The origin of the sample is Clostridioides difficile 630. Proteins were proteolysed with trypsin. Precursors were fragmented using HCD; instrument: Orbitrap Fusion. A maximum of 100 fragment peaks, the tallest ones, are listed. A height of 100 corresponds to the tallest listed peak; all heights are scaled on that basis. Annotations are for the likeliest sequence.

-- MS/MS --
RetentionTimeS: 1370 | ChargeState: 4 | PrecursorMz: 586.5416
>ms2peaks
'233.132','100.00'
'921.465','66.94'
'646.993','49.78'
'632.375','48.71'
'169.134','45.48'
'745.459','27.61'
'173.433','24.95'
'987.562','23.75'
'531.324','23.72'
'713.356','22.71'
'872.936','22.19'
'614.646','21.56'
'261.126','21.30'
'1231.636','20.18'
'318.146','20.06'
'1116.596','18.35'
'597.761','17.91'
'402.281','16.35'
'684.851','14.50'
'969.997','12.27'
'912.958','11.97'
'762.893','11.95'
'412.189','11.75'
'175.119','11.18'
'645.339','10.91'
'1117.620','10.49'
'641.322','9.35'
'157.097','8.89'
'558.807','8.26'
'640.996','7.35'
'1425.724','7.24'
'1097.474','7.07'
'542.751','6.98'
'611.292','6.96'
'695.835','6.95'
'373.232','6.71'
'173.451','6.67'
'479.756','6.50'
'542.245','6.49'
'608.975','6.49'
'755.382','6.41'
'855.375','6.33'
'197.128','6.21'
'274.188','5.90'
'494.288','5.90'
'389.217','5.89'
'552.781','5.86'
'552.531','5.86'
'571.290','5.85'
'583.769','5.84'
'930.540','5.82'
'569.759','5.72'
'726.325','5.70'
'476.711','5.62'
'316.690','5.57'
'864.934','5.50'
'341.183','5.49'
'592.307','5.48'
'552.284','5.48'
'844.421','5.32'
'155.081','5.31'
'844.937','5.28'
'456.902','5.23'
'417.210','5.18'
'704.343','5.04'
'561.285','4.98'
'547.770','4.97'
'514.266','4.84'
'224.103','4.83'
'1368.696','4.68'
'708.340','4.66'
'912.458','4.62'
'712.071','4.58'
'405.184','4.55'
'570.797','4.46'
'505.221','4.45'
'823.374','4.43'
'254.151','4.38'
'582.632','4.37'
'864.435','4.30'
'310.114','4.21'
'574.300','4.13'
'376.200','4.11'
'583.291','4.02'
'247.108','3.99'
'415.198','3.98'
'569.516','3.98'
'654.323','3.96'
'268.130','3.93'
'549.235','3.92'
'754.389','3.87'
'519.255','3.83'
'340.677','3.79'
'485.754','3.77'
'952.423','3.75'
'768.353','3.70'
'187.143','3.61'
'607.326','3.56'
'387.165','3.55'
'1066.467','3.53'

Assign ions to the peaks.
- 175.119: y1 +R
- 274.188: y2 +V
- 402.281: y3 +K
- 531.324: y4 +E
- 632.375: y5 +T
- 316.690: y5²⁺
- 745.459: y6 +L
- 373.232: y6²⁺
- 930.540: y8 +GQ
- 987.562: y9 +G
- 494.288: y9²⁺
- 1116.596: y10 +E
- 558.807: y10²⁺
- 1231.636: y11 +D
- 1368.696: y12 +H
- 684.851: y12²⁺
- 456.902: y12³⁺
- 1425.724: y13 +G
- 713.356: y13²⁺
- 762.893: y14²⁺ +V
- 844.421: y15²⁺ +Y
- 872.936: y16²⁺ +G
- 921.465: y17²⁺ +P
- 614.646: y17³⁺
- 969.997: y18²⁺ +P
- 646.993: y18³⁺
- 261.126: b2 +M[+15.9949]I
- 318.146: b3 +G
- 405.184: b4 +S
- 704.343: y13-H2O²⁺
- 754.389: y14-NH3²⁺
- 864.435: y16-NH3²⁺
- 912.458: y17-H2O²⁺
- 912.958: y17-NH3²⁺
- 197.128: b2-CH4SO
- 254.151: b3-CH4SO
- 341.183: b4-CH4SO
- 387.165: b4-H2O
- 592.307: b7-CH4SO
- 233.132: a2
- 155.081: int(PG)
- 157.097: int(VG)
- 310.114: int(GHD)
- 415.198: int(PPGY)
- 514.266: int(PPGYV)
- 571.290: int(PPGYVG)
- 611.292: int(PGYVGH)
- 864.934: y16-NH3²⁺ isotope

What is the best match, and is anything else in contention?
M[+15.9949]IGSPPGYVGHDEGGQLTEKVR [99%]

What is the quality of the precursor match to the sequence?
By calculation the m/z is 586.5404, which means an error of +2.0 ppm.

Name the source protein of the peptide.
Class III stress response-related ATPase, AAA+ superfamily (clpC, Q18CA9), residues 591 to 612.